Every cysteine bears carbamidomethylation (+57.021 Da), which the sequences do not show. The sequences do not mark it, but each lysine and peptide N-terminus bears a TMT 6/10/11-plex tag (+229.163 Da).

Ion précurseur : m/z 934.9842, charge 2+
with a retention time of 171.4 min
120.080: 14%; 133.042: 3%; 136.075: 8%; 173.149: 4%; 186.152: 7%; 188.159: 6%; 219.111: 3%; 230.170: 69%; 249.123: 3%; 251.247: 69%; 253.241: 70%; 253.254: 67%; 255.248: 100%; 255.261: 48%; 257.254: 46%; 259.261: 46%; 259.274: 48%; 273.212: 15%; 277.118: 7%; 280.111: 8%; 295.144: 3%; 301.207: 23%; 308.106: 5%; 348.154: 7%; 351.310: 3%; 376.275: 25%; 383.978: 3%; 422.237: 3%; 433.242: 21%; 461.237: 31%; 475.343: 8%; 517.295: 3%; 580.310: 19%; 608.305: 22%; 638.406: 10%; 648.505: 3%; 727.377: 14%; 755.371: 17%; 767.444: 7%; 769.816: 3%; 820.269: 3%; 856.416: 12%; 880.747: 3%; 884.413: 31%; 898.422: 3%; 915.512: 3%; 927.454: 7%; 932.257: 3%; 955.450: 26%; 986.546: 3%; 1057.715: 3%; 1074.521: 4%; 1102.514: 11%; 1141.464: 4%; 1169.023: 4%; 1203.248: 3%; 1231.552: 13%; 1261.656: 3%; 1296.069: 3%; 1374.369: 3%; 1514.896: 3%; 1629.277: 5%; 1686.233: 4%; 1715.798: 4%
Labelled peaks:
y1 +K: 376.275
y2 +V: 475.343
y3 +Y: 638.406
y4 +E: 767.444
y8: 1261.656
b1 +A: 301.207
b2 +C: 461.237
b3 +F: 608.305
b4 +F: 755.371
b5 +E: 884.413
b6 +A: 955.450
b7 +F: 1102.514
b8 +E: 1231.552
a1: 273.212
a2: 433.242
a3: 580.310
a4: 727.377
a5: 856.416
a6: 927.454
a7: 1074.521
int FEA: 348.154
immonium F: 120.080
immonium C(cam): 133.042
immonium Y: 136.075
whole tag: 230.170
Peptide matches:
  ACFFEAFEYVK (0.99)
Modified residues: only the fixed ones | Monoisotopic mass: 1867.9584 Da | Precursor error: -2.5 ppm | Bond coverage: 10 of 10 | Measured neutral mass: 1867.954 Da

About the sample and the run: The sample was obtained from Mytilus galloprovincialis. Sample details: material: oocytes; multiplexed conditions: seawater control, DMSO 1.5 M, ethylene glycol 1.5 M, each cryoprotectant with flash freezing or monitored slow freezing; fraction: 7. Protease used: trypsin. The measurements were made on LTQ Orbitrap Elite.